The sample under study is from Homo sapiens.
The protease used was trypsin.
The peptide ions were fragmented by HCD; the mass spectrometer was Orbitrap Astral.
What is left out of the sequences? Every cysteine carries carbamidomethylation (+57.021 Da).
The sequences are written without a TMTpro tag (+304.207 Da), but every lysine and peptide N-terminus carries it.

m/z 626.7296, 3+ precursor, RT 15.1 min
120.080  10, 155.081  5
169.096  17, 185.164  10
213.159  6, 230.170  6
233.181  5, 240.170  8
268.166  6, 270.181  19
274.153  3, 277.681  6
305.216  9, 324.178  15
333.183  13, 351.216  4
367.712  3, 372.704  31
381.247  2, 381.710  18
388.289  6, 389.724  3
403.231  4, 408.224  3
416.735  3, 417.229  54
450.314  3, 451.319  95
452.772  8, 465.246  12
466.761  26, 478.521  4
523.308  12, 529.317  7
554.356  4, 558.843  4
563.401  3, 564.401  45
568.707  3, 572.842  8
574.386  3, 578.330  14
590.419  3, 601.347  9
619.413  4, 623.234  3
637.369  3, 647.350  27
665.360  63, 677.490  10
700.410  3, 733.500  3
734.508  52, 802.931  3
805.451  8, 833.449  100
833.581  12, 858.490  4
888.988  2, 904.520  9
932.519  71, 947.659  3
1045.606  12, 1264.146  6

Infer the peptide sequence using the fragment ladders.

Precursor m/z 626.7296 at 3+ works out to 1877.167 Da neutral mass.

For the y series, read from the C-terminus and start from water plus a proton (19.018):
y1 451.319: +432.301 = K(+304.21)
y2 564.401: +113.082 = L/I
y3 677.490: +113.089 = L/I
y4 734.508: +57.018 = G
y5 833.581: +99.073 = V
Whole peptide (MH+) minus the last y ion: 1044.59 = unidentified residues

b ladder (N-terminus first), start = proton (1.007):
b1 465.246: +464.239 = C(+57.02) with the terminal +304.21
b2 578.330: +113.084 = L/I
b3 665.360: +87.030 = S
b5 833.449: +168.089 = possibly A + P
b6 932.519: +99.070 = V
b7 1045.606: +113.087 = L/I

What the steps support is CLS[gap 168.089]VLVGLLK; they leave the rest open. L = Leu or Ile.

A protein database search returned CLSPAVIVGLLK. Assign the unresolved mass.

168.089: PA, 168.090 by calculation
The whole peptide comes to 1877.167 Da, against 1877.167 measured.

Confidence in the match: secure
Peak annotations: internal PA 169.096, internal VI-CO 185.164, internal VI 213.159, internal PAV 268.166, internal IVG 270.181, whole tag 305.216, internal PAVI 381.247, y1 451.319, b1 465.246, y2 564.401, b2 578.330, a3 637.369, b3-H2O 647.350, b3 665.360, y3 677.490, y4 734.508, a5 805.451, b5 833.449, y5 833.581, a6 904.520, b6 932.519, b7 1045.606